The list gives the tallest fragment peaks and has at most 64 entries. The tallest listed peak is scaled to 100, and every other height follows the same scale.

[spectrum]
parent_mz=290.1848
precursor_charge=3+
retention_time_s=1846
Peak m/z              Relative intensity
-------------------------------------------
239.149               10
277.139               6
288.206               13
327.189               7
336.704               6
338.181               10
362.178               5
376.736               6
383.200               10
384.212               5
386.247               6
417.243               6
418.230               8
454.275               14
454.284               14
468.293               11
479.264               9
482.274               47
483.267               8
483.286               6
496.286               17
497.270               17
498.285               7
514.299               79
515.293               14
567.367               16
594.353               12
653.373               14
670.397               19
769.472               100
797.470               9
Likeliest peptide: VVRPEIR
Assignment confidence: confident
Modified residues: none; Monoisotopic mass: 867.5290 Da; Precursor error: +4.1 ppm; Bonds covered: 5 of 6; Source protein: Internal (Core) protein (A0A6M4B765); Observed mass: 867.533 Da; Residues whose order the peaks leave open: I6-R7
Ion assignments:
* 288.206 = y2
* 327.189 = y5-NH3 2+
* 417.243 = y3
* 482.274 = internal VRPE
* 496.286 = y4-H2O
* 497.270 = y4-NH3
* 514.299 = y4
* 653.373 = y5-NH3
* 670.397 = y5
* 769.472 = y6

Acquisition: Septimatrevirus and Pbunavirus phages were isolated and characterized for host range against carbapenem-resistant Pseudomonas aeruginosa, cytotoxicity and cocktail stability. Proteomics was used to characterize a purified phage preparation (virion proteins); a single run is deposited. Proteins were cut into peptides with trypsin. These spectra were measured on timsTOF HT.